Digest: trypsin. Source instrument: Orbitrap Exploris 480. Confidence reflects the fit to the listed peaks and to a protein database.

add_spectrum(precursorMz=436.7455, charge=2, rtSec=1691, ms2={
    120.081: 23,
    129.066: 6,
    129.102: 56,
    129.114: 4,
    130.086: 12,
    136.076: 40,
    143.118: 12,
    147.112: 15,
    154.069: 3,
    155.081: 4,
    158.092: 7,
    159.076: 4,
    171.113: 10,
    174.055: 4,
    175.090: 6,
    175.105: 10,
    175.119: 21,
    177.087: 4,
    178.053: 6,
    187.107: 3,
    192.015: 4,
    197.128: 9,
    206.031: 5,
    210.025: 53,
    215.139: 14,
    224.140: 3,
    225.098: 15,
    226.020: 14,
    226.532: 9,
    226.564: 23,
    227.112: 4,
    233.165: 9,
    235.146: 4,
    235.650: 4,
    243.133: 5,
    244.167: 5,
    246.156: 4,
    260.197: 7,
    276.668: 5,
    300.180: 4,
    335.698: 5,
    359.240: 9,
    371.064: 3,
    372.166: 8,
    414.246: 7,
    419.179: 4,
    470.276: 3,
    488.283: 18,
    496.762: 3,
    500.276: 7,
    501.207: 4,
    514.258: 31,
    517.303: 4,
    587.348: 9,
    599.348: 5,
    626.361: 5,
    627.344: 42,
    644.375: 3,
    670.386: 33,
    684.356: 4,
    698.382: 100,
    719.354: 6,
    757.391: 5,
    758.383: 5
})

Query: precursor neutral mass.
The expression (m/z − 1.00728) × 2 evaluates to 871.476 Da.

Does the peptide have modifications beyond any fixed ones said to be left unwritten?
Affirmative: acetylation on the N-terminus.

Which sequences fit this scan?
[Acetyl]-TQLELAR - 85%

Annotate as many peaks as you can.
R immonium 129.114
y1-NH3 158.092
y1 175.119
y2 246.156
y3 359.240
y4-H2O 470.276
y4 488.283
b4 514.258
b5 627.344
b6 698.382

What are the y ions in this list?
y1, y2, y3 and y4.